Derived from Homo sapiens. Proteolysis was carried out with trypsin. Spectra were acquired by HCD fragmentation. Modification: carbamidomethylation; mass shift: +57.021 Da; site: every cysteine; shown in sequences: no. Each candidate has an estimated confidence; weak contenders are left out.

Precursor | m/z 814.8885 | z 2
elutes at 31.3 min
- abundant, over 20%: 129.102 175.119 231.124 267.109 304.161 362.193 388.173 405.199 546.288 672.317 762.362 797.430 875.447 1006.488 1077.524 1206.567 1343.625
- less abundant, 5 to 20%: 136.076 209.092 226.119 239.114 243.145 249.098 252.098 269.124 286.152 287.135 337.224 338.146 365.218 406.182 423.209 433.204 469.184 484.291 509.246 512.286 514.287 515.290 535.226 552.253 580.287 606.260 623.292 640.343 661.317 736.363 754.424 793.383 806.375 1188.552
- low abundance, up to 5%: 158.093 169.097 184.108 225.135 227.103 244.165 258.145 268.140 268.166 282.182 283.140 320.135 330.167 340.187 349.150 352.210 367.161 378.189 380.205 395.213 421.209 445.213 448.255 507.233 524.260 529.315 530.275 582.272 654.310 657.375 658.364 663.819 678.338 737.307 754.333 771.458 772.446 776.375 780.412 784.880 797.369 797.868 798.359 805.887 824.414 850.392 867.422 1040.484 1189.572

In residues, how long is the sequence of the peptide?
The peptide has 13 residues.

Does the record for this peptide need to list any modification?
Yes, the peptide carries carbamylation on the N-terminus.

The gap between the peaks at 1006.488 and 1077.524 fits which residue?
For a gap of 71.036, the match is alanine (A), with residue mass 71.037.

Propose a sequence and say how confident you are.
(carb)-NKHEAMITDLEER, 0.99

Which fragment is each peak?
158.093 is y(1)-NH3 | 175.119 is y(1) | 239.114 is internal HE-CO | 249.098 is internal HE-H2O | 267.109 is internal HE | 268.140 is b(2)-H2O | 269.124 is b(2)-NH3 | 286.152 is b(2) | 287.135 is y(2)-NH3 | 304.161 is y(2) | 320.135 is internal HEA-H2O | 330.167 is internal ITD | 338.146 is internal HEA | 395.213 is a(3) | 405.199 is b(3)-H2O | 406.182 is b(3)-NH3 | 423.209 is b(3) | 433.204 is y(3) | 445.213 is internal EAMI | 469.184 is internal HEAM | 524.260 is a(4) | 535.226 is b(4)-NH3 | 546.288 is y(4) | 552.253 is b(4) | 606.260 is b(5)-NH3 | 623.292 is b(5) | 654.310 is b(11)-H2O++ | 661.317 is y(5) | 672.317 is y(11)++ | 736.363 is y(12)++ | 737.307 is b(6)-NH3 | 754.333 is b(6) | 762.362 is y(6) | 805.887 is precursor-H2O++ | 806.375 is precursor-NH3++ | 850.392 is b(7)-NH3 | 867.422 is b(7) | 875.447 is y(7) | 1006.488 is y(8) | 1077.524 is y(9) | 1188.552 is y(10)-H2O | 1206.567 is y(10) | 1343.625 is y(11)